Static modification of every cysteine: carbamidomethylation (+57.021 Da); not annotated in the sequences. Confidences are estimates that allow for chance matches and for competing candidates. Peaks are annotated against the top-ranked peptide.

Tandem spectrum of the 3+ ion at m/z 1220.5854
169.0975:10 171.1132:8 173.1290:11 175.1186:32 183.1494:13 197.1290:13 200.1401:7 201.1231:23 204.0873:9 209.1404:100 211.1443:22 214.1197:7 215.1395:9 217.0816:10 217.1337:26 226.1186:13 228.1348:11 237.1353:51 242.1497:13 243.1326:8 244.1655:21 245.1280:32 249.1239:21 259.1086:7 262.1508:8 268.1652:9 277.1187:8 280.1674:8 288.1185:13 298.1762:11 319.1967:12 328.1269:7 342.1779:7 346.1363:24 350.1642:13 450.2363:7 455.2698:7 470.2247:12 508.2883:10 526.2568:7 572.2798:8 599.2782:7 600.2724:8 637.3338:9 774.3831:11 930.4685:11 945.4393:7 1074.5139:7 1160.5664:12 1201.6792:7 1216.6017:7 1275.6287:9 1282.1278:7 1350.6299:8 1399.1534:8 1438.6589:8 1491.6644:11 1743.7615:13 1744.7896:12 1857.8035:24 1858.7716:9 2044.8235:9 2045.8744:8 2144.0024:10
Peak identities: 175.1186 is y1+, 245.1280 is y2-NH3+, 249.1239 is a2+, 259.1086 is b2-H2O+, 262.1508 is y2+, 268.1652 is int. AVP, 277.1187 is b2+, 280.1674 is int. PIS-H2O, 288.1185 is int. TDA, 298.1762 is int. PIS, 342.1779 is int. PFP, 346.1363 is b3-H2O+, 508.2883 is y4+, 572.2798 is y10-NH3++, 637.3338 is y5+, 774.3831 is y6+, 930.4685 is y8+, 1160.5664 is y10+, 1350.6299 is y23++, 1399.1534 is y24++, 1491.6644 is y13+, 1743.7615 is y15+, 1857.8035 is y16+
Matches: {"EFSITDAVPFPISLVWNHDSEDTEGVHEVFSR": "fairly confident, 90%"}
Formula: C165H239N41O54; Theoretical neutral mass: 3658.7216 Da; Precursor mass error: +3.5 ppm; Share of listed intensity explained: 35%; Backbone bonds with an ion: 13 of 31; Protein: Heat shock protein 105 kDa (HSPA4L, A0ABI7YCK3); Organism: Felis catus

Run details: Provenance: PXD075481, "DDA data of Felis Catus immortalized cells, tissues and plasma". In terms of species, the sample is from Felis catus. Cleavage enzyme: trypsin. Instrument: Q Exactive HF; fragmentation: HCD.